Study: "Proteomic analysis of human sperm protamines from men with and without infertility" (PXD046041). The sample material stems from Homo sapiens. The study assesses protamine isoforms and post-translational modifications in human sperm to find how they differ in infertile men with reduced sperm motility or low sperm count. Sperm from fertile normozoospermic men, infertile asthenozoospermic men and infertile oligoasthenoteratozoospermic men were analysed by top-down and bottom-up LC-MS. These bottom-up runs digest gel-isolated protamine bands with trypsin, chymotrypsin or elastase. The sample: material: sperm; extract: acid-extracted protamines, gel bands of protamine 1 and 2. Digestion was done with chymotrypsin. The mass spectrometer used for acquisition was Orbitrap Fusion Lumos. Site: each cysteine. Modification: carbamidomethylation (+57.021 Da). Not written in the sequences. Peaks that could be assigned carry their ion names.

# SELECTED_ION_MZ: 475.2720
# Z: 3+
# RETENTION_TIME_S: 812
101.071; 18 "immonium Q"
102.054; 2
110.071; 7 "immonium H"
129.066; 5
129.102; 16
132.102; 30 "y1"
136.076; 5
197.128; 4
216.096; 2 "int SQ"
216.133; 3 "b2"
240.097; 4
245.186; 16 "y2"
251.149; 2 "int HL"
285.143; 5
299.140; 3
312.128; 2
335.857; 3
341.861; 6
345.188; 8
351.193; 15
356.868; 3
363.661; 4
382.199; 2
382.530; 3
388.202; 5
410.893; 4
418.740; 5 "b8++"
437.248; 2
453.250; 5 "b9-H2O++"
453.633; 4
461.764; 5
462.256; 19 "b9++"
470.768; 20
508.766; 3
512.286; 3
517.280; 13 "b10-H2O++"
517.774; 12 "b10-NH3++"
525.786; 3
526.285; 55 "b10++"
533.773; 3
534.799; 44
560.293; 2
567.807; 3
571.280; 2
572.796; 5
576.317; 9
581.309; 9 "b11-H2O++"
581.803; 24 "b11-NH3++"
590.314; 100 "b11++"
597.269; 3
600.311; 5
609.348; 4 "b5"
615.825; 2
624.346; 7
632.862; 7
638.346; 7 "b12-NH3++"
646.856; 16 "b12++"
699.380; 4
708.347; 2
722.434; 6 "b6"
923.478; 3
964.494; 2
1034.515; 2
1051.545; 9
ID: KSKQHLGGSQQLL, 0.99
Formula: C61H106N20O19
Monoisotopic mass: 1422.7943 Da
Explained intensity: 58%
Taxon: Homo sapiens
Measured neutral mass: 1422.794 Da